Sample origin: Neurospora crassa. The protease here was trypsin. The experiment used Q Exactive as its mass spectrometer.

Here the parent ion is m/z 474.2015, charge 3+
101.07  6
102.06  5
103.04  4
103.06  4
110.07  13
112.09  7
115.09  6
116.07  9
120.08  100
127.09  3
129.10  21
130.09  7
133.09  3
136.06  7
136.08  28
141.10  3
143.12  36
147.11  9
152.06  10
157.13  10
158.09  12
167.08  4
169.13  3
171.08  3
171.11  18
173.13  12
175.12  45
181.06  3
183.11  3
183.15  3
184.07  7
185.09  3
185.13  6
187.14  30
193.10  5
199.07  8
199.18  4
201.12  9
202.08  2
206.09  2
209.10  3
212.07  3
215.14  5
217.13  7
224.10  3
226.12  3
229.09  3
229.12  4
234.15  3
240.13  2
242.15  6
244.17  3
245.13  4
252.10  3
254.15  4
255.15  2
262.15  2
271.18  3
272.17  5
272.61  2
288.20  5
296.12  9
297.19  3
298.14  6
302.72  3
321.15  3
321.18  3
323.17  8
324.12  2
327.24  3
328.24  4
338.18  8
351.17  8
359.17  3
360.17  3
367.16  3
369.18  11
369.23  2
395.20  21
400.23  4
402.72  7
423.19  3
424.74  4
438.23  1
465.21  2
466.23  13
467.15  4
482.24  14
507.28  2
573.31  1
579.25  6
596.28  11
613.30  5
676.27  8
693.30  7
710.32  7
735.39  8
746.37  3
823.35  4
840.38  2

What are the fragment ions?
ion	m/z
y1 +R	175.12
y2 +Y	338.18
y3 +G	395.20
y4 +S	482.24
y5 +N	596.28
y6 +N	710.32
b2 +AV	171.11
b4 +T(+79.97)D	467.15
y1-NH3	158.09
y2-NH3	321.15
y4-NH3	465.21
y5-NH3	579.25
y6-NH3	693.30
b4-H3PO4	369.18
b5-H3PO4	466.23
b6-H3PO4	613.30
a2	143.12
int(NS-H2O)	184.07
int(NS)	202.08
int(PF-CO)	217.13
int(NN)	229.09
int(PF)	245.13
Imm-R-NH3	112.09
Imm-F	120.08
Imm-Y	136.08

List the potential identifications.
1. AVT(+79.97)DPFNNSGYR: almost certain, 99%

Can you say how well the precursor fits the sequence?
Compared with the calculated m/z (474.2013), the error amounts to +0.5 ppm.

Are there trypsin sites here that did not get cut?
Count: 0.

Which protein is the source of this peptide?
C2H2 type zinc finger domain-containing protein (NCU07952, Q7S932), residues 396 to 407.

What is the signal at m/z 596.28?
Ion y5 is the peak at m/z 596.28: the last 5 residues (NSGYR), charge 1+.